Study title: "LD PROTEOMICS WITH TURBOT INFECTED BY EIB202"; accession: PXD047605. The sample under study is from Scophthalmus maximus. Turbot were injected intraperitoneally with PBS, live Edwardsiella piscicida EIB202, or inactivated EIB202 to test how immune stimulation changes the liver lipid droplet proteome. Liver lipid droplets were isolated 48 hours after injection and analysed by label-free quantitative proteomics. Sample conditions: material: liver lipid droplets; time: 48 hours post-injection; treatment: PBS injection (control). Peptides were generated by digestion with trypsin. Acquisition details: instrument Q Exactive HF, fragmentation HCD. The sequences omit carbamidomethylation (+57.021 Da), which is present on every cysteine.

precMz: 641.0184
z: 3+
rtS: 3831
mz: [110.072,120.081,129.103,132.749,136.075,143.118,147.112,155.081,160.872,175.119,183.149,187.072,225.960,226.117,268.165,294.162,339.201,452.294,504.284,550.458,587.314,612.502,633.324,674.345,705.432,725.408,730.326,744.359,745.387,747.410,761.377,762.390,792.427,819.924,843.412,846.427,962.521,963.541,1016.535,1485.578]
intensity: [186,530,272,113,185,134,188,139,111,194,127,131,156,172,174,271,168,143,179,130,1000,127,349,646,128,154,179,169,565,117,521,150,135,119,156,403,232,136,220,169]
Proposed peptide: GEGPLPQILGLTASPGTGGAK [highly likely]
Molecular formula: C84H141N23O28 | Error: +0.9 ppm | Share of listed intensity explained: 52% | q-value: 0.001
Ions assigned: 129.103 (y1-H2O) | 147.112 (y1) | 155.081 (int(GP)) | 187.072 (b2) | 226.117 (int(PQ)) | 268.165 (int(GPL)) | 294.162 (y7^2+) | 339.201 (int(LPQ)) | 587.314 (y7) | 674.345 (y8) | 725.408 (y16-H2O^2+) | 745.387 (y9) | 792.427 (b8) | 846.427 (y10) | 962.521 (b10) | 1016.535 (y12)